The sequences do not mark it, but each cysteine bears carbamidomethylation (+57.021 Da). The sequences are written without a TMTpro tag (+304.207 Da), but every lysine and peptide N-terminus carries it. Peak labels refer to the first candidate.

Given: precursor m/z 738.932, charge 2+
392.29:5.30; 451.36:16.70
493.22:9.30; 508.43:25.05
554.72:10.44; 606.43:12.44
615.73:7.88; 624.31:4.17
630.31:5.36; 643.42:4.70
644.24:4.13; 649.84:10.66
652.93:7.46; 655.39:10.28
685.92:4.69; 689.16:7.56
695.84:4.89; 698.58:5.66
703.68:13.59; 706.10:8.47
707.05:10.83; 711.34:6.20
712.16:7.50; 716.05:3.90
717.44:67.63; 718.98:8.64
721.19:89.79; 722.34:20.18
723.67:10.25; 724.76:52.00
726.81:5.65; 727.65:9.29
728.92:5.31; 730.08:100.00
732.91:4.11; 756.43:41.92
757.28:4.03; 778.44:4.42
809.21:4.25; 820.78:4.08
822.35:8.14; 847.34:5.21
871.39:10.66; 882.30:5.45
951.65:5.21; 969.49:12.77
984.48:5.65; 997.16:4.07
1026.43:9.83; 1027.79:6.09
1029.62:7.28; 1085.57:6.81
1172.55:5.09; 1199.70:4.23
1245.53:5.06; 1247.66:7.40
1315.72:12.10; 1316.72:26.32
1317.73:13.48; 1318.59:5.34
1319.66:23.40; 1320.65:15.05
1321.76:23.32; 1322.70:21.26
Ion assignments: 451.36 = y1, 508.43 = y2, 655.39 = y3, 756.43 = y4, 871.39 = y5, 984.48 = y6, 1085.57 = y7, 392.29 = b1, 493.22 = b2, 606.43 = b3, 721.19 = b4, 822.35 = b5, 969.49 = b6, 1026.43 = b7, 730.08 = precursor-H2O++, 722.34 = b4 iso1, 757.28 = y4 iso1
Candidates, best first:
1. STLDTFGK	99%
Modifications: only the fixed ones | Elemental formula: C54[13C]14H111N11[15N]4O20 | Bonds covered: 7 of 7 | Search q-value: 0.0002 | Protein match: Peroxisomal trans-2-enoyl-CoA reductase (PECR, Q9BY49) | Residues: 93-100 | Taxon: Homo sapiens

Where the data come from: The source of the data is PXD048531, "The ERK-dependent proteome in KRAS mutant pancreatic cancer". Sampled organism(s): Homo sapiens. Sample conditions: material: cultured cells; health: pancreatic ductal adenocarcinoma (KRAS mutant); extract: total peptides (global proteome); multiplexed conditions: SCH772984 1 uM vs vehicle (DMSO), 1 h and 24 h; fraction: 8. The digest was prepared with trypsin. The spectra come from Orbitrap Fusion Lumos, and fragmentation was by CID. Fragment m/z values are accurate only to about 0.5.